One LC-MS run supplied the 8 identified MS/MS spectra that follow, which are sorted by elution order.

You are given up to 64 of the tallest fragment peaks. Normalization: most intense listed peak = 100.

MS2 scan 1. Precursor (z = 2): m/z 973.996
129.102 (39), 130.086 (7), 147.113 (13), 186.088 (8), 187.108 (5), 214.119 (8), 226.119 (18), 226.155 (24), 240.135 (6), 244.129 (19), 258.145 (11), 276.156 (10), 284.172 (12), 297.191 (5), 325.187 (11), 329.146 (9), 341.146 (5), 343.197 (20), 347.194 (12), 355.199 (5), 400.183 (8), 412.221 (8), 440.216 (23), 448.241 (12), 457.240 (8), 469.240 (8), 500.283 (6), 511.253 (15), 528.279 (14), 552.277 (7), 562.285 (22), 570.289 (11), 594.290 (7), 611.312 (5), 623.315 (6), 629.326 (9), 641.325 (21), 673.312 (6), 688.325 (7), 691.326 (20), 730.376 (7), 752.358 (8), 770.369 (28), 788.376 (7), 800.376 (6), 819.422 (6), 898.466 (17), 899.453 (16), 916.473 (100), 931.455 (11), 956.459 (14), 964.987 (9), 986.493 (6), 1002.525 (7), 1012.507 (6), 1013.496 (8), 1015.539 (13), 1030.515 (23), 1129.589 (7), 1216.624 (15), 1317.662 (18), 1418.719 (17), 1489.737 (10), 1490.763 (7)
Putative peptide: KDVNATTSNVPKENTAEK selected as M+1
Match probability: 0.99
Intensity explained: 84%
Organism: Treponema denticola
Peak annotations:
ion	m/z
y1-H2O	129.102
y1-NH3	130.086
y1	147.113
internal NA	186.088
internal VN	214.119
b2-H2O	226.119
internal PK	226.155
b2	244.129
y2-H2O	258.145
y2	276.156
b3-H2O	325.187
internal DVN	329.146
b3	343.197
y3	347.194
internal PKE	355.199
internal DVNA	400.183
b4-NH3	440.216
y4	448.241
b4	457.240
internal PKEN	469.240
a5	500.283
b5-NH3	511.253
b5	528.279
y5	562.285
internal PKENT	570.289
b6-H2O	611.312
b6	629.326
internal PKENTA	641.325
y6-H2O	673.312
y6	691.326
b7	730.376
b8-NH3	800.376
y7	819.422
y8-H2O	898.466
y8-NH3	899.453
y8	916.473
b9	931.455
precursor-NH3²⁺	964.987
a10	1002.525
b10-H2O	1012.507
b10-NH3	1013.496
y9	1015.539
b10	1030.515
y10	1129.589
y11	1216.624
y12	1317.662
y13	1418.719
y14	1489.737

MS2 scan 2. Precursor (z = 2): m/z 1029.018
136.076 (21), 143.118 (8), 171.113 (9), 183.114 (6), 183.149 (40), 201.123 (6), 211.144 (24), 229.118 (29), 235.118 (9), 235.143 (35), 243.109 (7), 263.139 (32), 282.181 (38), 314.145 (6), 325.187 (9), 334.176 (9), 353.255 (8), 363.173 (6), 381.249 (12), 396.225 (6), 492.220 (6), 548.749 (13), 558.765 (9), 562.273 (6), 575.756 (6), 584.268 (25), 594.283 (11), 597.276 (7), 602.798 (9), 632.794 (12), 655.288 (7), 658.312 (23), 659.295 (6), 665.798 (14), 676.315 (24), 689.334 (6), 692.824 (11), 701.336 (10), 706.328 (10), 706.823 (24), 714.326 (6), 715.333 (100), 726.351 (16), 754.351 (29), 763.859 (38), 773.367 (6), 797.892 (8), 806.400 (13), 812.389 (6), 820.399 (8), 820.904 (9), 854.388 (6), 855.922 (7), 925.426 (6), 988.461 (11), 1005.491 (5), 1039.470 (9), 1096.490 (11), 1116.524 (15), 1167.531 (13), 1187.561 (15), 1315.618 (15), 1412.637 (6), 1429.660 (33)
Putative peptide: VYAGPEHPHQAQNPIAVEV selected as M+1
Match probability: 0.99
Intensity explained: 74%
Organism: Treponema denticola
Peak annotations:
ion	m/z
immonium Y	136.076
internal AV-CO	143.118
internal AV	171.113
internal PI-CO	183.149
internal PI	211.144
y2-H2O	229.118
internal HP	235.118
a2	235.143
internal QN	243.109
b2	263.139
internal PIA	282.181
internal AQN	314.145
internal NPI	325.187
b3	334.176
internal PIAV	381.249
internal NPIA	396.225
b10²⁺	558.765
internal PHQAQ	562.273
b11²⁺	594.283
b12²⁺	658.312
internal PHQAQN	676.315
b13-H2O²⁺	706.328
b13-NH3²⁺	706.823
b13²⁺	715.333
a7	726.351
b7	754.351
b14²⁺	763.859
b15²⁺	820.399
b15²⁺ 13C	820.904
b16²⁺	855.922
b9	988.461
b10	1116.524
b11	1187.561
b12	1315.618
b13-NH3	1412.637
b13	1429.660

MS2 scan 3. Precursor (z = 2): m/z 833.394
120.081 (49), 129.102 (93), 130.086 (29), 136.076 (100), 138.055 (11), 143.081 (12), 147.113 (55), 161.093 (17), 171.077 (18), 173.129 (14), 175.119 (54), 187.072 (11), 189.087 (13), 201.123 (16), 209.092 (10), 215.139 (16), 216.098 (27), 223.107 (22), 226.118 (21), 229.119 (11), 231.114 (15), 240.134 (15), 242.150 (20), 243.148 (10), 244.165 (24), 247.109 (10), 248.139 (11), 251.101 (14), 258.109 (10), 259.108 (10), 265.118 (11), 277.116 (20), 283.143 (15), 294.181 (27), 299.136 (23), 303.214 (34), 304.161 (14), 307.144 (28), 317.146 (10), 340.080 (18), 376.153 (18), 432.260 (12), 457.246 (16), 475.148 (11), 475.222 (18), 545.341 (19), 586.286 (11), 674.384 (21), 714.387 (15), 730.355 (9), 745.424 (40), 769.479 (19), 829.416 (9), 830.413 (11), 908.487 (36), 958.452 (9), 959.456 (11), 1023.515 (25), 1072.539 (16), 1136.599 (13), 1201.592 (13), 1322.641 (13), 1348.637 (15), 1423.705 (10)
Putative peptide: TSQFELEDKEYFK selected as M+2
Match probability: 0.90
Intensity explained: 39%
Organism: Treponema denticola
Peak annotations:
ion	m/z
immonium F	120.081
y1-H2O	129.102
y1-NH3	130.086
immonium Y	136.076
y1	147.113
a2	161.093
b2-H2O	171.077
b2	189.087
y2	294.181
b3-H2O	299.136
b3	317.146
y3	457.246
y4	586.286
y5	714.387
y6	829.416
y6 13C	830.413
y7	958.452
y7 13C	959.456

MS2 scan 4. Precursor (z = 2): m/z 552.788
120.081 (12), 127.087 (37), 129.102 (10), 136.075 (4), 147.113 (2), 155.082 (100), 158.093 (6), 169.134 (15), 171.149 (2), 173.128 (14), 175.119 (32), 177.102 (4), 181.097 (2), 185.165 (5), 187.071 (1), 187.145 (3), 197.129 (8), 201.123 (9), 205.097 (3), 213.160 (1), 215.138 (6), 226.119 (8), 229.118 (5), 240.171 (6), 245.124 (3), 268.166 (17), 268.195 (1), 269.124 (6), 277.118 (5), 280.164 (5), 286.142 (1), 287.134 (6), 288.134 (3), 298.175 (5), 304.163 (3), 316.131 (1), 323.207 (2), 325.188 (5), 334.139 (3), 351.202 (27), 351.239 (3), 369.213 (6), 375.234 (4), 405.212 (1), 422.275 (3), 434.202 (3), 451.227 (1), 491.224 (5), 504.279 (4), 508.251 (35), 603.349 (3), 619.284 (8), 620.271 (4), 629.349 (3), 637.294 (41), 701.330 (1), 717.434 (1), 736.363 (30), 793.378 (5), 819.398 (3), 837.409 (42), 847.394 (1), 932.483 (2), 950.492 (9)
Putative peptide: [+26.0157]-AGLTVEGFER
Match probability: 0.90
Intensity explained: 82%
Organism: Treponema denticola
Peak annotations:
ion	m/z
immonium F	120.081
a2	127.087
b2	155.082
y1-NH3	158.093
internal TV-CO	173.128
y1	175.119
internal GF-CO	177.102
internal EG	187.071
internal LT-CO	187.145
internal LT-H2O	197.129
internal TV	201.123
internal GF	205.097
internal LT	215.138
internal VE	229.118
a3	240.171
b3	268.166
internal FE	277.118
internal VEG	286.142
y2-NH3	287.134
y2	304.163
internal EGF-H2O	316.131
internal EGF	334.139
b4-H2O	351.202
b4	369.213
y3-NH3	434.202
y3	451.227
y4-NH3	491.224
y4	508.251
y5-H2O	619.284
y5-NH3	620.271
y5	637.294
y6	736.363
y7-H2O	819.398
y7	837.409
y8-H2O	932.483
y8	950.492

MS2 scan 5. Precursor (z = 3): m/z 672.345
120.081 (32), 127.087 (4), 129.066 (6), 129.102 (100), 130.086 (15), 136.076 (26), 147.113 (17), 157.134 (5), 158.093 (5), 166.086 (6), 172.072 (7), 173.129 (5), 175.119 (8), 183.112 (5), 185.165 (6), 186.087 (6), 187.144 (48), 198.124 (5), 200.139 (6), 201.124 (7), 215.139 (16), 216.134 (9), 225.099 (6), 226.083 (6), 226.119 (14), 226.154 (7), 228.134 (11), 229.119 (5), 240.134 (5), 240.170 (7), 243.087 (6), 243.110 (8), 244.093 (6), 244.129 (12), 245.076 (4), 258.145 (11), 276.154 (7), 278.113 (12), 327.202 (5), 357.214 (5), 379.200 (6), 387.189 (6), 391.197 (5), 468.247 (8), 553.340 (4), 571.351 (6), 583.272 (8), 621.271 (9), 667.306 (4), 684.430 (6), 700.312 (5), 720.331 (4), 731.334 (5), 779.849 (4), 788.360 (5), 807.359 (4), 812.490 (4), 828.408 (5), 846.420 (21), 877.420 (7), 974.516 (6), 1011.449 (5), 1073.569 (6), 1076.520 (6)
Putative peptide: SKYNLVINAGFSHDFSSK selected as M+1
Match probability: 0.85
Intensity explained: 41%
Organism: Treponema denticola
Peak annotations:
ion	m/z
immonium F	120.081
y1-H2O	129.102
y1-NH3	130.086
immonium Y	136.076
y1	147.113
b2-H2O	198.124
b2	216.134
internal NAG	243.110
internal NLV	327.202
b3	379.200
internal YNL	391.197
y4	468.247
y5	583.272
y6	720.331
y7	807.359
y9	1011.449

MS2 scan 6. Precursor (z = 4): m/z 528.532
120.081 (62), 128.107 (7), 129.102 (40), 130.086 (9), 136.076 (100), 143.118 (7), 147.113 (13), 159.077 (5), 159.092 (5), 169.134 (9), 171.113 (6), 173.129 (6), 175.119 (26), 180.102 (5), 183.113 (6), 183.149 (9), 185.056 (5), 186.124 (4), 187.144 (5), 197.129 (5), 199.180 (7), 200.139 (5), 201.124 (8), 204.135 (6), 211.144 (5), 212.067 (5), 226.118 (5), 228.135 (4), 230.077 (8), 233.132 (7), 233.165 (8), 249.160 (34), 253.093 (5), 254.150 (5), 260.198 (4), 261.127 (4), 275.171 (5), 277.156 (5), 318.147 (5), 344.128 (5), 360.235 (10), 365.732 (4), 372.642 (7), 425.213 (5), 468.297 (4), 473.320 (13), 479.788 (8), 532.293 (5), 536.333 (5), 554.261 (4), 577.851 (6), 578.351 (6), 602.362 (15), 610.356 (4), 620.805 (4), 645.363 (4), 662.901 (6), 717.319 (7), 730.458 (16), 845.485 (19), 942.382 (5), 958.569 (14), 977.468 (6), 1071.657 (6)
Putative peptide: YIDNNTGLM[+15.9949]ILDKELGKR selected as M+2
Match probability: 0.98
Intensity explained: 49%
Organism: Treponema denticola
Peak annotations:
ion	m/z
immonium Y	136.076
internal GL-CO	143.118
internal TG	159.077
internal GL	171.113
y1	175.119
internal GK	186.124
internal DN	230.077
internal LM[+15.9949]-CO	233.132
a2	249.160
internal LM[+15.9949]	261.127
b2	277.156
internal GLM[+15.9949]	318.147
y3	360.235
y6²⁺	365.732
y4	473.320
y8²⁺	479.788
y9²⁺	536.333
y5	602.362
y6	730.458
y7	845.485
y8	958.569
y9	1071.657

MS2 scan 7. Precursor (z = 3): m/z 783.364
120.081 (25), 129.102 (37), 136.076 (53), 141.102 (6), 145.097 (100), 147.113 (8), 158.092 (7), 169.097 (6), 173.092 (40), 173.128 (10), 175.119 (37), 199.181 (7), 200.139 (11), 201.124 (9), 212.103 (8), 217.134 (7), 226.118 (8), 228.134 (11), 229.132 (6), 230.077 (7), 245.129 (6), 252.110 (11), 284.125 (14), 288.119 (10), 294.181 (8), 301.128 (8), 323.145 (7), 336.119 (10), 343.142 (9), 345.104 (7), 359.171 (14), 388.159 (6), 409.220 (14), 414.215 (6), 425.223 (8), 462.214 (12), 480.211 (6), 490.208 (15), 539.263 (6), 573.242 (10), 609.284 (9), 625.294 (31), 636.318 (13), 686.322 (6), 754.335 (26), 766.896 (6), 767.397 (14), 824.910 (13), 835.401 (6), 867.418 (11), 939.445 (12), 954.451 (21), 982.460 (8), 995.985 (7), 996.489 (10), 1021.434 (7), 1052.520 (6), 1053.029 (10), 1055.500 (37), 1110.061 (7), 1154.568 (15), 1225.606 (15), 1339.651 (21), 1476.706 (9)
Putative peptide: TADGYLSYHNAVTSLESEYAR selected as M+1
Match probability: 0.99
Intensity explained: 57%
Organism: Treponema denticola
Peak annotations:
ion	m/z
immonium Y	136.076
a2	145.097
y1-NH3	158.092
b2	173.092
internal LS-CO	173.128
y1	175.119
internal LS	201.124
y2-NH3	229.132
internal HN	252.110
b3	288.119
internal YH	301.128
internal HNA	323.145
internal DGY	336.119
internal SYH	388.159
y3	409.220
y5	625.294
y6	754.335
y7	867.418
y8	954.451
y9	1055.500
y10	1154.568
y11	1225.606
y12	1339.651
y13	1476.706

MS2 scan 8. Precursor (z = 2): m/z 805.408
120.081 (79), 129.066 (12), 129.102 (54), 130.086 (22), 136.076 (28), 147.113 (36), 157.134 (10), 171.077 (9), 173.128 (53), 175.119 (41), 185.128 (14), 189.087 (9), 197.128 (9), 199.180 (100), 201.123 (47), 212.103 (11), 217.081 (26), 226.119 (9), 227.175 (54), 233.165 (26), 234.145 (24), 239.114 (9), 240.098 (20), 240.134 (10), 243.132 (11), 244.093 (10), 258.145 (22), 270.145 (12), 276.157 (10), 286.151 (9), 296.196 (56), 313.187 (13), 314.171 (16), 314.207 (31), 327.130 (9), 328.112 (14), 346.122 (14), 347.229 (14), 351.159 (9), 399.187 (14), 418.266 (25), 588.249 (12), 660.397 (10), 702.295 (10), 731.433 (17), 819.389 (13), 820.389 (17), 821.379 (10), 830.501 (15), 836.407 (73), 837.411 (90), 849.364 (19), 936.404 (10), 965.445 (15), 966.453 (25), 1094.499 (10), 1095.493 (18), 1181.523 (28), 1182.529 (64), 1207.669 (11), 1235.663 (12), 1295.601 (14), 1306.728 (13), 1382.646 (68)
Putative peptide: IISISEEPTGMFQR selected as M+2
Match probability: 0.99
Intensity explained: 48%
Organism: Treponema denticola
Peak annotations:
ion	m/z
immonium F	120.081
y1	175.119
a2	199.180
b2	227.175
y2-NH3	286.151
b3-H2O	296.196
b3	314.207
internal SEE-H2O	328.112
internal SEE	346.122
y7-NH3	819.389
y7-NH3 13C	820.389
y7	836.407
y7 13C	837.411
y8	965.445
y8 13C	966.453
y9	1094.499
y9 13C	1095.493
y10	1181.523
y10 13C	1182.529

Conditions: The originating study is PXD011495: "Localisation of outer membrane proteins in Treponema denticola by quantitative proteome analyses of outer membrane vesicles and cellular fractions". The sample was taken from Treponema denticola ATCC 35405. Sample conditions: strain: ATCC 35405. The enzyme used for digestion was trypsin. Spectrometer: Q Exactive.